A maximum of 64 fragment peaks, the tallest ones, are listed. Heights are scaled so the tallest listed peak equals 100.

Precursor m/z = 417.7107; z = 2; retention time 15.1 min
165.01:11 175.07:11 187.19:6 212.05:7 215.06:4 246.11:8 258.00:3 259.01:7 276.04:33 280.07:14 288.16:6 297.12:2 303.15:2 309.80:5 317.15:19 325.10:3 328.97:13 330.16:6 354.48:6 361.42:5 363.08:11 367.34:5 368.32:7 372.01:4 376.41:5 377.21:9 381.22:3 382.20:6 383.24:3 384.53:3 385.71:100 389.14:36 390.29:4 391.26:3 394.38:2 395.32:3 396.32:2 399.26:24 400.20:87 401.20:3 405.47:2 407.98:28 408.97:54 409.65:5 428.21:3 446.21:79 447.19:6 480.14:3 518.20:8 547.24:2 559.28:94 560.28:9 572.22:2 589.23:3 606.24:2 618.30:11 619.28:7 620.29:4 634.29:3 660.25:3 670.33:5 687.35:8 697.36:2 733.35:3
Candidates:
* QM[Oxidation]LEAAR, 0.95
Elemental formula: C33H59N11O12S | Calculated monoisotopic mass: 833.4065 Da | Precursor error: +0.4 ppm | Cleavages seen: 5 of 6 | Observed mass: 833.407 Da | Stretches of unproven order: Q1-M2
Fragment matches: y1 = 175.07 | y2 = 246.11 | b2-18 = 258.00 | b2-17 = 259.01 | b2 = 276.04 | y5^2+ = 280.07 | y3 = 317.15 | b3 = 389.14 | b3 isotope = 390.29 | prec-18^2+ = 408.97 | y4-18 = 428.21 | y4 = 446.21 | y4 isotope = 447.19 | b4 = 518.20 | y5 = 559.28 | y5 isotope = 560.28 | b5-17 = 572.22 | b5 = 589.23 | b6 = 660.25

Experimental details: Protease: trypsin. The mass spectrometer used was LTQ Orbitrap Velos, with CID as the fragmentation method. Low-resolution MS/MS; allow 0.5 m/z on fragment masses.